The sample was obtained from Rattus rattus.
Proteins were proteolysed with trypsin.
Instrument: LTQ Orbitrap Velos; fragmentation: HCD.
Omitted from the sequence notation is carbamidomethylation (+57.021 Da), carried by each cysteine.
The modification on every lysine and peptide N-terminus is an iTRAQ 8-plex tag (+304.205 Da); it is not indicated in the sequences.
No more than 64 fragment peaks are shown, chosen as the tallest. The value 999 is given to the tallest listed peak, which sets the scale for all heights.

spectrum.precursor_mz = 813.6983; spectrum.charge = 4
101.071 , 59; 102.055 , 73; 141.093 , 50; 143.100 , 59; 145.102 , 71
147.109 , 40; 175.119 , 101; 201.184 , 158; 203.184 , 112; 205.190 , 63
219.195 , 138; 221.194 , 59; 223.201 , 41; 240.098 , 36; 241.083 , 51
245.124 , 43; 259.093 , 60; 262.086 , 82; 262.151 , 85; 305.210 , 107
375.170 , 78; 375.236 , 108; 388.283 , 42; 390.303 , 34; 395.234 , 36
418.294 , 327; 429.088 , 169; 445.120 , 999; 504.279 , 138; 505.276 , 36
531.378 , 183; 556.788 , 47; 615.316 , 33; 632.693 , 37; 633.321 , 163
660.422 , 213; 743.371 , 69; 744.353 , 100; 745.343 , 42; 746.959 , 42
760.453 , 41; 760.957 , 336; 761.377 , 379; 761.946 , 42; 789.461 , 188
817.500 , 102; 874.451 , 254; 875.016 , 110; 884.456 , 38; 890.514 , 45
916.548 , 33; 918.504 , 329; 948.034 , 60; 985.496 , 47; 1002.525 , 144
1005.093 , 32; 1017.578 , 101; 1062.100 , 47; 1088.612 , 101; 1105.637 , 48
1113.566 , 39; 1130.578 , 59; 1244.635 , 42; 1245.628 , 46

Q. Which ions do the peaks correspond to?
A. Imm-Q (101.071), Imm-E (102.055), y1 (175.119), int. EE-18 (241.083), y2-17 (245.124), int. EE (259.093), int. NM(ox) (262.086), y2 (262.151), cleaved tag (305.210), int. INM(ox) (375.170), y3 (375.236), a1 (390.303), b1 (418.294), y4 (504.279), y4 isotope (505.276), b2 (531.378), y9-18^2+ (556.788), y5-18 (615.316), y5 (633.321), b3 (660.422), y6-18 (743.371), y6-17 (744.353), b8^2+ (760.957), y6 (761.377), b4 (789.461), b9^2+ (817.500), y7 (874.451), a5 (890.514), b5 (918.504), b11^2+ (948.034), y8-17 (985.496), y8 (1002.525), b6 (1017.578), b7 (1088.612), y9-17 (1113.566), y9 (1130.578), y10 (1244.635), y10 isotope (1245.628)

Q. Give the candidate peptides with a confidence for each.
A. LLEEEVAKINM(ox)LNQQIQEELSR (99%)

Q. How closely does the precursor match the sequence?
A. Error in ppm: -1.6 (calculated m/z 813.6996).

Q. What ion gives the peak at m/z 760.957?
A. m/z 760.957 is assigned as b8^2+, that is, the first 8 residues (LLEEEVAK), charge 2+.

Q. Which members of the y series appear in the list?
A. y1, y2, y3, y4, y5, y6, y7, y8, y9 and y10.